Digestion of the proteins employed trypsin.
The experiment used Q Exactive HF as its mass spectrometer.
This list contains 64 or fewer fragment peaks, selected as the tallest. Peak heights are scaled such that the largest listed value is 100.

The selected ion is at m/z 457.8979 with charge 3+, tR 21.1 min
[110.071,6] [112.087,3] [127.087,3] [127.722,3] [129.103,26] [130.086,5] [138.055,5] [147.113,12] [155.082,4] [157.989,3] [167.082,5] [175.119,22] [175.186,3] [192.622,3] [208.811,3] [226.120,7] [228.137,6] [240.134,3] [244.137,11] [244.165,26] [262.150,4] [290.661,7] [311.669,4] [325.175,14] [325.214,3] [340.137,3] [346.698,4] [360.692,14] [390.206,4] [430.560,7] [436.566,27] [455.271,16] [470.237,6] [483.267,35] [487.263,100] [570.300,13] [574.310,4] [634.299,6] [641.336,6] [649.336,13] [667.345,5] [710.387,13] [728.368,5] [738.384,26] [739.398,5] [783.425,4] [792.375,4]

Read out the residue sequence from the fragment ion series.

With m/z 457.8979 and charge 3+, the precursor has a neutral mass of 1370.672 Da.

y series, C-terminal end first, starting from the mass of water plus a proton (19.018):
y1 175.119: +156.101 = R
y2 262.150: +87.031 = S
y3 390.206: +128.056 = Q
y4 487.263: +97.057 = P
y5 634.299: +147.036 = M(+15.99)
y7 792.375: +158.076 = a gap (could be A + S, or G + T, in either order)
Gap between the last y ion and the whole peptide (MH+): 579.30 = a stretch of undetermined residues

b-ion ladder, read starting at the N-terminus, from a single proton (1.007):
b(n) 483.267: +482.260 = a stretch of undetermined residues
b(n) 667.345: +184.078 = a gap (could be P + S, in either order)
b(n) 738.384: +71.039 = A

Given the precursor mass, the b ion at 483.267 and the y ion at 792.375 break bonds that are 97.04 apart: P
Given the precursor mass, the b ion at 667.345 and the y ion at 792.375 break bonds that are 87.03 apart: S

Together the steps give [482.260]PSAM(+15.99)PQSR, with each open stretch written as its mass.

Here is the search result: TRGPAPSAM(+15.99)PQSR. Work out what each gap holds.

Gap 482.260 -> TRGPA (482.260)
Total: 1370.672 Da calculated, 1370.672 Da from the precursor.

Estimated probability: 0.99
Labelled peaks: 487.263 is y4, 483.267 is b5, 436.566 is parent-64^3+, 738.384 is b8, 175.119 is y1, 455.271 is a5, 360.692 is b8-18^2+, 325.175 is b7-18^2+, 570.300 is y5-64, 649.336 is b7-18, 244.137 is y4^2+, 226.120 is PQ internal, 290.661 is b6^2+, 634.299 is y5, 470.237 is y4-17, 641.336 is y6-64, 728.368 is y7-64, 667.345 is b7, 262.150 is y2, 792.375 is y7, 390.206 is y3, 155.082 is GP internal, 127.087 is GP-28 internal, 112.087 is R-17 immonium